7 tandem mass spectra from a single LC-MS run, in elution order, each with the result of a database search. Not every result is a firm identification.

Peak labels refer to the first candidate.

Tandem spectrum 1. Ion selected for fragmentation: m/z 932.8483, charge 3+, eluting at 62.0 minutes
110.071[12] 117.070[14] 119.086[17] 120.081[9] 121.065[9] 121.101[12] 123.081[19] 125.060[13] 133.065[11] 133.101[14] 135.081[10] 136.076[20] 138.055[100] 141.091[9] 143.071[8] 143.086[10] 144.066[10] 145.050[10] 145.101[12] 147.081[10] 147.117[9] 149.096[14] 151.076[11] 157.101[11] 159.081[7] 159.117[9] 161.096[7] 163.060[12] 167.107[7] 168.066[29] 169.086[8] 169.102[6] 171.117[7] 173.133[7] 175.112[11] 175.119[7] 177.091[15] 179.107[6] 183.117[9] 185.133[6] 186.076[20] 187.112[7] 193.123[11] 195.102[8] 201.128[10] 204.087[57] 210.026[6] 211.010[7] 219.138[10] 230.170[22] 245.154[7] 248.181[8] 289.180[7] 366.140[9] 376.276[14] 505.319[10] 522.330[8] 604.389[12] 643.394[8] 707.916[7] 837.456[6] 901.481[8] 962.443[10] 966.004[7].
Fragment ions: 136.08 immonium Y, 230.17 cleaved tag, 376.28 y1, 505.32 y2, 522.33 b5++, 604.39 y3, 643.39 b7++, 707.92 b8++, 901.48 b11++, 966.00 b12++
Peptide: [TMT6plex]-K[TMT6plex]VEEVLEEEEEEYVVEK[TMT6plex]
Match probability: 90%
Elemental formula: C116[13C]12H205N22[15N]3O43
Protein's organism: Mus musculus

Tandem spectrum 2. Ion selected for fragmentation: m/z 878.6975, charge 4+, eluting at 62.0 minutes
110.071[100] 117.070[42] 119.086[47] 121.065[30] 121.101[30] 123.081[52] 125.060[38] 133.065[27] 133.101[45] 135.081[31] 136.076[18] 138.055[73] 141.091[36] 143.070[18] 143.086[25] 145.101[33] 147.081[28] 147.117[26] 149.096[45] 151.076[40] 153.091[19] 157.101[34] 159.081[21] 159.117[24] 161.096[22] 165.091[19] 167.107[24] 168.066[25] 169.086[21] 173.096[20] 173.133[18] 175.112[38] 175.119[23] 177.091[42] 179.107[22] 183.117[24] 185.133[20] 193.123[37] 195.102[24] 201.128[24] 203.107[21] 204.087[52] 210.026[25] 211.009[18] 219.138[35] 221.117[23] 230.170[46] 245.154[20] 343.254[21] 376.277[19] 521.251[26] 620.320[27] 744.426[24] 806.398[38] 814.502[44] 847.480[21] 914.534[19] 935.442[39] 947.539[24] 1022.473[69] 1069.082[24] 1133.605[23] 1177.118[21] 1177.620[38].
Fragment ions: 110.07 immonium H, 136.08 immonium Y, 175.12 y1, 230.17 cleaved tag, 343.25 b1, 521.25 y4, 620.32 y5, 744.43 b4, 806.40 y6, 847.48 b10++, 914.53 b6, 935.44 y7, 947.54 b12++, 1022.47 y8, 1069.08 b14++, 1133.61 b15++, 1177.12 b16++, 1177.62 b16++ M+1
Peptide: [TMT6plex]-LWNTLGVC[Carbamidomethyl]K[TMT6plex]YTVQDESHSEWVSC[Carbamidomethyl]VR
Match probability: 99%
Elemental formula: C149[13C]8H241N39[15N]2O46S2
Protein's organism: Mus musculus

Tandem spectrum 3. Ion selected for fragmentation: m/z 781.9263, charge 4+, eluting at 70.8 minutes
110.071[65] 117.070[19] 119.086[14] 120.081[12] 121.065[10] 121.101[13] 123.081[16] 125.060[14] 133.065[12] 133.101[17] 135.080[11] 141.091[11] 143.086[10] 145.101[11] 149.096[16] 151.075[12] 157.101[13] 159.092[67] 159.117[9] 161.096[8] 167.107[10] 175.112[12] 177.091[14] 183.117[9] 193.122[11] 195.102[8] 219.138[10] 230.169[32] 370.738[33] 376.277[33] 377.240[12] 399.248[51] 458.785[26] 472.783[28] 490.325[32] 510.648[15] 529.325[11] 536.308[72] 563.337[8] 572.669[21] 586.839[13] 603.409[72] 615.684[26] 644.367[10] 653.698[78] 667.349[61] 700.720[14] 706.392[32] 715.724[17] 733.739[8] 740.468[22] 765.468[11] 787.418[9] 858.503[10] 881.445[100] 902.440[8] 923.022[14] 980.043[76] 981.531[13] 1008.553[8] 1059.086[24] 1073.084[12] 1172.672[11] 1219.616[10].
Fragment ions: 110.07 immonium H, 120.08 immonium F, 159.09 immonium W, 230.17 cleaved tag, 370.74 b4++, 376.28 y1, 377.24 b1, 399.25 b5++, 472.78 b6++, 490.33 b2, 510.65 b9+++, 529.33 b7++, 536.31 y2, 572.67 b11+++, 586.84 b8++, 603.41 b3, 615.68 b12+++, 653.70 b13+++, 667.35 y3, 715.72 b14+++, 740.47 b4, 765.47 b9++, 858.50 b11++, 881.45 y5, 923.02 b12++, 980.04 b13++, 1073.08 b14++, 1172.67 b8
Peptide: [TMT6plex]-FIIHGFIDK[TMT6plex]GEENWVVDMC[Carbamidomethyl]K[TMT6plex]
Match probability: 99%
Elemental formula: C135[13C]12H225N30[15N]3O37S2
Protein's organism: Mus musculus

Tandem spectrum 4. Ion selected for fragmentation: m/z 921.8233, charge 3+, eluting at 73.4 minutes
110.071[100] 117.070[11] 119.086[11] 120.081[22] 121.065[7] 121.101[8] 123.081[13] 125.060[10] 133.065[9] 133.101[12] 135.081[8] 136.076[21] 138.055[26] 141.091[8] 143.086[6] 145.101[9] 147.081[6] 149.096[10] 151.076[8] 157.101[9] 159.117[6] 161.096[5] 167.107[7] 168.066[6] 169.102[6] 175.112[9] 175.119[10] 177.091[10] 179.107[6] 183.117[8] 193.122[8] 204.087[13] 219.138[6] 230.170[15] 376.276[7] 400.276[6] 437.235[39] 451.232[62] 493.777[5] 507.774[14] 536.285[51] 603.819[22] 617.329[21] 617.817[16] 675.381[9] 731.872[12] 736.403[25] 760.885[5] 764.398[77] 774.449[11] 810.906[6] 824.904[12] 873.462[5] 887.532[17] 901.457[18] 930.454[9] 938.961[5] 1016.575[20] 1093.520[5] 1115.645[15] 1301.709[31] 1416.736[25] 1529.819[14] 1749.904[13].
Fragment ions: 110.07 immonium H, 120.08 immonium F, 136.08 immonium Y, 175.12 y1, 230.17 cleaved tag, 400.28 b2, 451.23 b6++, 507.77 b7++, 536.29 b8++, 617.33 b4, 617.82 b9++, 675.38 y6, 731.87 b11++, 736.40 a5, 764.40 b5, 774.45 y7, 824.90 b13++, 873.46 a6, 887.53 y8, 901.46 b6, 938.96 b15++, 1016.58 y9, 1115.65 y10, 1301.71 y12, 1416.74 y13, 1529.82 y14, 1749.90 y16
Peptide: [TMT6plex]-AVC[Carbamidomethyl]GFHLGYLDGEVELVNSVVTR
Match probability: 99%
Elemental formula: C120[13C]4H196N31[15N]O37S
Protein's organism: Mus musculus

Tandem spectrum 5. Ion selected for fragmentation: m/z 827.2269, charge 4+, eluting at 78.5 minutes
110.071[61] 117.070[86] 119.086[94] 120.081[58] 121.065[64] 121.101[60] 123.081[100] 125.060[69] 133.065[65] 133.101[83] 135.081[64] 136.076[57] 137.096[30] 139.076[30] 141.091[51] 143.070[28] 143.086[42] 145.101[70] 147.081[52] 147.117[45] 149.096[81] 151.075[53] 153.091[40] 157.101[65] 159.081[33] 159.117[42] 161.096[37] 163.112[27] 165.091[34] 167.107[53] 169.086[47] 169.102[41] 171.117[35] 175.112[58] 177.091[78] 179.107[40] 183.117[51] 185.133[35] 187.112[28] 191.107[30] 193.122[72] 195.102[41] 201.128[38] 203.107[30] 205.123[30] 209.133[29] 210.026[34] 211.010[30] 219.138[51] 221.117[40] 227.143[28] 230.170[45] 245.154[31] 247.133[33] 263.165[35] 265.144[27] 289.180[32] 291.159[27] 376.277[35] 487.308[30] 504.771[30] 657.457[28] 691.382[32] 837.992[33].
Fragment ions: 110.07 immonium H, 120.08 immonium F, 136.08 immonium Y, 230.17 cleaved tag, 376.28 y1, 487.31 b5++, 691.38 b8++, 837.99 y14++
Peptide: [TMT6plex]-TK[TMT6plex]VADYMNHLIDIGVAGFRLDAAK[TMT6plex]
Match probability: 60%

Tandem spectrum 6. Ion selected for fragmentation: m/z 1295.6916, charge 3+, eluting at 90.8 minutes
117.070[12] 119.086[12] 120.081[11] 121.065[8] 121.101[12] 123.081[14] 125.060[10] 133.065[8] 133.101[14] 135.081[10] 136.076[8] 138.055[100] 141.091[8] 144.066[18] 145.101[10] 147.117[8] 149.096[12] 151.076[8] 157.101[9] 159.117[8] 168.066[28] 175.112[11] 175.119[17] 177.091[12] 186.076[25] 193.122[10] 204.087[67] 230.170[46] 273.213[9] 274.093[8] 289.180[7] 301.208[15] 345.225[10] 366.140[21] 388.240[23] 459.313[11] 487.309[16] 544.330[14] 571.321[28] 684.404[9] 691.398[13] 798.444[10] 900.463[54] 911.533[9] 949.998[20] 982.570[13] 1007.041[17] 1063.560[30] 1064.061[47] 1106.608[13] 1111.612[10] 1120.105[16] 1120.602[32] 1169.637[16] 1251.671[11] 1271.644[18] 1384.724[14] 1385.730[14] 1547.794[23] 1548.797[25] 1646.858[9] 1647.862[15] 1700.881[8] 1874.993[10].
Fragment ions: 120.08 immonium F, 136.08 immonium Y, 175.12 y1, 230.17 cleaved tag, 273.21 a1, 301.21 b1, 345.23 y3, 388.24 b2, 459.31 a3, 487.31 b3, 544.33 b4, 571.32 y5, 684.40 y6, 691.40 b5, 798.44 y7, 900.46 b13++, 911.53 y8, 950.00 b14++, 982.57 y9, 1063.56 b16++, 1064.06 b16++ M+1, 1111.61 y10, 1120.11 b17++, 1120.60 b17++ M+1, 1169.64 b18++, 1271.64 y11, 1384.72 y12, 1385.73 y12 M+1, 1547.79 y13, 1548.80 y13 M+1, 1646.86 y14, 1647.86 y14 M+1
Peptide: [TMT6plex]-ASVGFGGSC[Carbamidomethyl]FQK[TMT6plex]DVLNLVYLC[Carbamidomethyl]EALNLPEVAR
Match probability: 99%
Elemental formula: C168[13C]8H280N42[15N]2O50S2
Protein's organism: Mus musculus

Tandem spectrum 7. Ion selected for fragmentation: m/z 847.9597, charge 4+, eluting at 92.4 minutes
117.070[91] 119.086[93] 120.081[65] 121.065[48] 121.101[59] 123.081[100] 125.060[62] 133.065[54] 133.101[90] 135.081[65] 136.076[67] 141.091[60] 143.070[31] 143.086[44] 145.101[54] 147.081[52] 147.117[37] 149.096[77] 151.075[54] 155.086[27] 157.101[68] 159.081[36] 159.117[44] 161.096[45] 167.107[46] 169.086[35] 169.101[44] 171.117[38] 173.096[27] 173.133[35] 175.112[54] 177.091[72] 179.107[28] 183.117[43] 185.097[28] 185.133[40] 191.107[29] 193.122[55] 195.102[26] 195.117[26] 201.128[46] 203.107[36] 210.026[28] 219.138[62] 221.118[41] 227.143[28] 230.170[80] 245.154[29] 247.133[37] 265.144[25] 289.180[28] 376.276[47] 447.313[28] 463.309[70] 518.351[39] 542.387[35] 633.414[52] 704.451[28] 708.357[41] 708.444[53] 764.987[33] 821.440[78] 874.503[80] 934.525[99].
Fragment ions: 136.08 immonium Y, 230.17 cleaved tag, 376.28 y1, 447.31 y2, 518.35 y3, 708.36 b3, 708.44 y9++, 764.99 y10++, 821.44 b4, 874.50 y6, 934.53 b5
Peptide: [TMT6plex]-YWELIYEDC[Carbamidomethyl]MDLIAK[TMT6plex]LPC[Carbamidomethyl]VAAK[TMT6plex]
Match probability: 90%
Elemental formula: C147[13C]12H249N30[15N]3O41S3
Protein's organism: Mus musculus

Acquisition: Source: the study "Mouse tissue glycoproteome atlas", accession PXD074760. The sample under study is from Mus musculus. This study builds a tissue-resolved N-glycoproteome and proteome atlas of adult male and female C57BL/6N mice across 19 tissues to find sex-linked glycosylation differences. For each tissue, digests from five male and five female mice plus a pooled reference were TMT11plex-labelled, then analysed as HILIC-enriched glycopeptide and unenriched peptide fractions. RIPA lysis, acetone precipitation, reduction/alkylation, trypsin digestion, TMT11plex labelling per tissue (5 male, 5 female, pooled reference), ZIC-HILIC glycopeptide enrichment; nanoLC on Aurora column, Orbitrap Exploris 240, positive DDA, stepped HCD for glycopeptides. Sample details: strain: C57BL/6N; material: small intestine; extract: glycopeptide enriched (ZIC-HILIC); sex: 5 male and 5 female mice plus pooled reference in one TMT set. The digest was prepared with trypsin. Mass spectrometer Orbitrap Exploris 240, fragmentation HCD.